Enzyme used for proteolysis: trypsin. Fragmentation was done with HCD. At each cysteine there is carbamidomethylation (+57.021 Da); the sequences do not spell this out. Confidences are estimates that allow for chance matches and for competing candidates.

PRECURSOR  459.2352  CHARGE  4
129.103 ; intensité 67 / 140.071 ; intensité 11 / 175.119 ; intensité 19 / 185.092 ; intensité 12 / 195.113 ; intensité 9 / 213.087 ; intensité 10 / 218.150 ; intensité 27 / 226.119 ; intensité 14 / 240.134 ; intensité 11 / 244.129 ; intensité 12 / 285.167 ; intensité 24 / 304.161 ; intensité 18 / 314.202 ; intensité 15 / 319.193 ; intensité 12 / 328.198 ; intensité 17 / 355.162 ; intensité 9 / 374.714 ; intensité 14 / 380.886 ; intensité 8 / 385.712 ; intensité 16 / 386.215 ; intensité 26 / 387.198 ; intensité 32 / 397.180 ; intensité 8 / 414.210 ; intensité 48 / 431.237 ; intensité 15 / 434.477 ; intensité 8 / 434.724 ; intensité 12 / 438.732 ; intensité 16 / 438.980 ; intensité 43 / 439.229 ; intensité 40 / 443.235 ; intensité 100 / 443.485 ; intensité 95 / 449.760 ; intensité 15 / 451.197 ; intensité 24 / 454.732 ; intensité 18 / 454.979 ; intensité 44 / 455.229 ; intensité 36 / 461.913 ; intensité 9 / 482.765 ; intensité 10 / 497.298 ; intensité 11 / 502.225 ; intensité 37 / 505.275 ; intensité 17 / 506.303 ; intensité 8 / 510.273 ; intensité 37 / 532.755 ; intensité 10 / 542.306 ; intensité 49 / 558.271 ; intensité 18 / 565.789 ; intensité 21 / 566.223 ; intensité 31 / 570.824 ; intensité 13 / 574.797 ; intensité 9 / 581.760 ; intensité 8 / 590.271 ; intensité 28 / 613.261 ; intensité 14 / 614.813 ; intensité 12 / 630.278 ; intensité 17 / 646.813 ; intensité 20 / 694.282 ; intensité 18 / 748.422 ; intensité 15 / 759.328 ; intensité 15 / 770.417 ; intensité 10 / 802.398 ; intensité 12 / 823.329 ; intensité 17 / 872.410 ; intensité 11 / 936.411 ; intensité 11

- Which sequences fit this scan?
  RQEKIDKLEQDM[Oxidation]ER - 99%

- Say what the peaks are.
  175.119  y1
304.161  y2
451.197  y3
566.223  y4
694.282  y5
823.329  y6
936.411  y7
532.755  y8^2
590.271  y9^2
646.813  y10^2
285.167  b2
414.210  b3
542.306  b4
328.198  b5^2
770.417  b6
385.712  b6^2
449.760  b7^2
506.303  b8^2
570.824  b9^2
380.886  b9^3
461.913  b11^3
387.198  y3-CH4SO
502.225  y4-CH4SO
759.328  y6-CH4SO
872.410  y7-CH4SO
558.271  y9-CH4SO^2
581.760  y9-NH3^2
614.813  y10-CH4SO^2
397.180  b3-NH3
319.193  b5-H2O^2
497.298  b8-H2O^2
386.215  a3
443.235  precursor-CH4SO^4
454.732  precursor-H2O^4
454.979  precursor-NH3^4
443.485  precursor-CH4SO^4 13C
455.229  precursor-NH3^4 13C

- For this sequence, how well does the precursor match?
  Since the calculated m/z is 459.2335, the error works out to +3.6 ppm.

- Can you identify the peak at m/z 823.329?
  m/z 823.329 corresponds to y6, i.e. the last 6 residues (EQDMER), charge 1+.